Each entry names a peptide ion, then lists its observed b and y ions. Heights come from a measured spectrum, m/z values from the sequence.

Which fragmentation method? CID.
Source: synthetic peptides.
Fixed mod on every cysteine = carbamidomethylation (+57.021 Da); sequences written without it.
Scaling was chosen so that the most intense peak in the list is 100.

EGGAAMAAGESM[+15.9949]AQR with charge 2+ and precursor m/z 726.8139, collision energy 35
244.093 1% [b3]
303.178 6% [y2]
315.130 2% [b4]
374.215 12% [y3]
386.167 6% [b5]
433.195 1% [y8^2]
517.208 13% [b6]
521.250 11% [y4]
534.234 1% [y10^2]
588.245 18% [b7]
605.271 2% [y12^2]
608.282 35% [y5]
633.782 2% [y13^2]
659.282 28% [b8]
662.293 1% [y14^2]
716.303 4% [b9]
737.325 14% [y6]
794.346 100% [y7]
845.346 14% [b10]
865.383 68% [y8]
932.378 5% [b11]
936.420 67% [y9]
1067.461 28% [y10]
1079.413 6% [b12]
1138.498 8% [y11]
1150.450 5% [b13]
1209.535 1% [y12]
1266.557 1% [y13]
1278.509 10% [b14]

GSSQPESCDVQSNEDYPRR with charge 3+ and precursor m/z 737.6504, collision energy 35
214.640 2% [y3^2]
232.093 2% [b3]
296.172 47% [y4^2]
353.685 3% [y5^2]
360.151 50% [b4]
418.206 4% [y6^2]
428.273 2% [y3]
457.204 5% [b5]
475.228 3% [y7^2]
518.744 24% [y8^2]
582.773 22% [y9^2]
586.247 11% [b6]
591.336 32% [y4]
632.307 26% [y10^2]
673.279 15% [b7]
689.821 92% [y11^2]
706.363 2% [y5]
769.836 39% [y12^2]
813.352 100% [y13^2]
833.309 1% [b8]
835.406 1% [y6]
948.336 4% [b9]
949.449 2% [y7]
990.429 43% [y16^2]
1018.916 1% [b18^2]
1036.481 2% [y8]
1047.405 3% [b10]
1164.539 1% [y9]
1175.463 4% [b11]
1262.495 12% [b12]
1263.608 4% [y10]
1620.608 12% [b15]

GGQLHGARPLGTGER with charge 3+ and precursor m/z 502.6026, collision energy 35
175.119 5% [y1]
181.095 1% [y3^2]
231.619 1% [y4^2]
243.109 18% [b3]
247.130 1% [b5^2]
260.130 1% [y5^2]
304.162 1% [y2]
311.159 3% [b7^2]
356.193 6% [b4]
361.183 2% [y3]
365.198 3% [y7^2]
389.209 18% [b8^2]
437.736 1% [b9^2]
443.249 7% [y8^2]
462.231 2% [y4]
478.767 9% [y9^2]
493.252 21% [b5]
494.278 8% [b10^2]
507.278 9% [y10^2]
519.252 8% [y5]
522.789 1% [b11^2]
550.273 3% [b6]
573.312 1% [b12^2]
575.807 100% [y11^2]
601.823 2% [b13^2]
621.310 2% [b7]
632.336 33% [y6]
632.349 33% [y12^2]
666.344 18% [b14^2]
696.379 5% [y13^2]
729.389 18% [y7]
777.411 2% [b8]
987.548 1% [b10]

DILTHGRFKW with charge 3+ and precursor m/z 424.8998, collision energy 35
167.100 1% [y2^2]
205.097 1% [y1]
229.118 7% [b2]
318.684 1% [y4^2]
333.192 1% [y2]
342.202 1% [b3]
347.195 1% [y5^2]
397.219 1% [b7^2]
415.725 3% [y6^2]
443.250 1% [b4]
466.248 16% [y7^2]
470.754 1% [b8^2]
480.261 1% [y3]
522.791 100% [y8^2]
534.801 1% [b9^2]
579.333 1% [y9^2]
580.309 1% [b5]
636.362 1% [y4]
637.330 1% [b6]
693.383 1% [y5]
793.432 1% [b7]
830.442 1% [y6]
931.490 1% [y7]

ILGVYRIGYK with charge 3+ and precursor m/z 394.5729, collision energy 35
147.113 1% [y1]
227.175 9% [b2]
284.197 1% [b3]
310.176 1% [y2]
318.695 1% [y5^2]
351.719 1% [b6^2]
367.198 1% [y3]
383.265 1% [b4]
400.227 1% [y6^2]
408.261 1% [b7^2]
436.771 1% [b8^2]
449.761 1% [y7^2]
478.272 100% [y8^2]
480.282 1% [y4]
518.303 1% [b9^2]
534.814 19% [y9^2]
546.329 1% [b5]
636.383 1% [y5]
702.430 1% [b6]
815.514 1% [b7]
872.535 1% [b8]

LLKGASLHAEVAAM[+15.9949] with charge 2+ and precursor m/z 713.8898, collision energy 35
227.175 3% [b2]
237.090 11% [y2]
308.127 7% [y3]
342.226 1% [b7^2]
355.270 9% [b3]
407.196 9% [y4]
412.292 5% [b4]
429.213 9% [y8^2]
446.274 3% [b9^2]
472.729 4% [y9^2]
483.329 9% [b5]
508.247 4% [y10^2]
510.795 11% [b10^2]
536.238 10% [y5]
560.330 8% [b11^2]
570.361 9% [b6]
595.848 17% [b12^2]
607.276 16% [y6]
631.367 100% [b13^2]
657.348 33% [y13^2]
683.445 39% [b7]
744.334 15% [y7]
820.504 12% [b8]
857.419 7% [y8]
891.541 7% [b9]
944.451 13% [y9]
1015.488 3% [y10]
1020.584 12% [b10]
1072.509 14% [y11]
1119.652 33% [b11]
1190.689 22% [b12]
1200.604 4% [y12]
1261.726 39% [b13]